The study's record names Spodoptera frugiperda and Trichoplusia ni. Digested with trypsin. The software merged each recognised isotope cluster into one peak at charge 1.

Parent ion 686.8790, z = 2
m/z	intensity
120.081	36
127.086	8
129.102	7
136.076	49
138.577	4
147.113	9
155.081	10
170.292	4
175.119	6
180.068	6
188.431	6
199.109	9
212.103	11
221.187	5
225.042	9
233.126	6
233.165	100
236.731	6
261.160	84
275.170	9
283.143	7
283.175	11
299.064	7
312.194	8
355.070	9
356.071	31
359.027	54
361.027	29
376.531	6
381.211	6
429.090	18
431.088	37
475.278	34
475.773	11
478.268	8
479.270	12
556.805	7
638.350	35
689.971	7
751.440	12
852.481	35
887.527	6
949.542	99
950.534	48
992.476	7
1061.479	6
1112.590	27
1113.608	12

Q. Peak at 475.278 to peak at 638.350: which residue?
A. For a gap of 163.072, the match is tyrosine (Y), with residue mass 163.063.

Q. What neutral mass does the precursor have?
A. It is 1371.743 Da, since (m/z − 1.00728) × 2 gives that value.

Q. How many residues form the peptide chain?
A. Number of residues: 11.

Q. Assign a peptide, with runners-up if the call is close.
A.
* IFYPTLYSIQK - almost certain

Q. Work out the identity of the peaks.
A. 147.113 y(1) +K, 275.170 y(2) +Q, 475.278 y(4) +SI, 638.350 y(5) +Y, 751.440 y(6) +L, 852.481 y(7) +T, 949.542 y(8) +P, 1112.590 y(9) +Y, 556.805 y(9)++, 261.160 b(2) +IF, 129.102 y(1)-H2O, 233.165 a(2), 199.109 int(PT), 312.194 int(PTL), 120.081 imm F, 136.076 imm Y